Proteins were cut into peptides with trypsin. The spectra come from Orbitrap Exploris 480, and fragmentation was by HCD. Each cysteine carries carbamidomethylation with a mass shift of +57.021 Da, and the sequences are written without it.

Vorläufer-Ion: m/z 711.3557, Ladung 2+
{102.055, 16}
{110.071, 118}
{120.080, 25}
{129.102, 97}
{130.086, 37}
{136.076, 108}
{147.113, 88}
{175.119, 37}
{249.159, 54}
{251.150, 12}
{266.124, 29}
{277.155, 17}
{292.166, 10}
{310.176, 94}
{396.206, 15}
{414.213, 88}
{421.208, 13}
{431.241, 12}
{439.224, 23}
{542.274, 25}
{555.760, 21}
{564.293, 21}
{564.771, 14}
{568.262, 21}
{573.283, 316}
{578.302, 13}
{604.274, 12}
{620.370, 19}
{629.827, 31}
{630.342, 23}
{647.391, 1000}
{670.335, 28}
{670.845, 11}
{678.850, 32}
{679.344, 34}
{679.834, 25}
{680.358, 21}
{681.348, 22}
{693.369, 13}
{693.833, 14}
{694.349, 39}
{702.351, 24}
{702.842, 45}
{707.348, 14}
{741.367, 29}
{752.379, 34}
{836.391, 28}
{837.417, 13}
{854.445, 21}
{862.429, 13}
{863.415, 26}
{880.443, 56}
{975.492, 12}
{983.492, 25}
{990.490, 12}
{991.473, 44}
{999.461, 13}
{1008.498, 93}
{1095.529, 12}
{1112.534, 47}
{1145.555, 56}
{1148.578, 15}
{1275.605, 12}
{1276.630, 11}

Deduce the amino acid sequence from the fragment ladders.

Precursor neutral mass is 1420.697 Da (m/z 711.3557, charge state 2+).

We read the y series from the C-terminus, starting from water plus a proton (19.018):
y1 147.113: +128.095 = K
y2 310.176: +163.063 = Y
y3 439.224: +129.048 = E
y4 568.262: +129.038 = E
y5 681.348: +113.086 = L/I
y6 752.379: +71.031 = A
y7 880.443: +128.064 = Q
y8 1008.498: +128.055 = Q
y9 1145.555: +137.057 = H
Gap between the last y ion and the whole peptide (MH+): 276.15 = a gap that fits L/I + Y (order open)

From a start of one proton (1.007), the b ions read from the N-terminal end:
b2 277.155: +276.148 = a gap that fits L/I + Y (order open)
b3 414.213: +137.058 = H
b4 542.274: +128.061 = Q
b5 670.335: +128.061 = Q
b6 741.367: +71.032 = A
b7 854.445: +113.078 = L/I
b8 983.492: +129.047 = E
b9 1112.534: +129.042 = E
b10 1275.605: +163.071 = Y
From the end of the b ladder to the whole peptide (MH+, less water): 128.09 = K

The steps fix {276.148}HQQALEEYK, where a mass stands for residues that they leave open. Each L may be isoleucine.

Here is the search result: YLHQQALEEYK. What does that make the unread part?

Gap 276.148 -> YL (276.147)
Whole peptide: calculated 1420.699 Da, measured 1420.697.

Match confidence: confident
Ions assigned: 102.055 -> imm(E); 110.071 -> imm(H); 129.102 -> y1-18; 130.086 -> y1-17; 136.076 -> imm(Y); 147.113 -> y1; 249.159 -> a2; 251.150 -> internal LH; 266.124 -> internal HQ; 277.155 -> b2; 292.166 -> y2-18; 310.176 -> y2; 396.206 -> b3-18; 414.213 -> b3; 421.208 -> y3-18; 439.224 -> y3; 542.274 -> b4; 564.771 -> y9-17^2; 568.262 -> y4; 573.283 -> y9^2; 629.827 -> y10^2; 670.335 -> b5; 681.348 -> y5; 702.351 -> precursor-18^2; 702.842 -> precursor-17^2; 741.367 -> b6; 752.379 -> y6; 837.417 -> b7-17; 854.445 -> b7; 862.429 -> y7-18; 863.415 -> y7-17; 880.443 -> y7; 983.492 -> b8; 990.490 -> y8-18; 991.473 -> y8-17; 1008.498 -> y8; 1095.529 -> b9-17; 1112.534 -> b9; 1145.555 -> y9; 1275.605 -> b10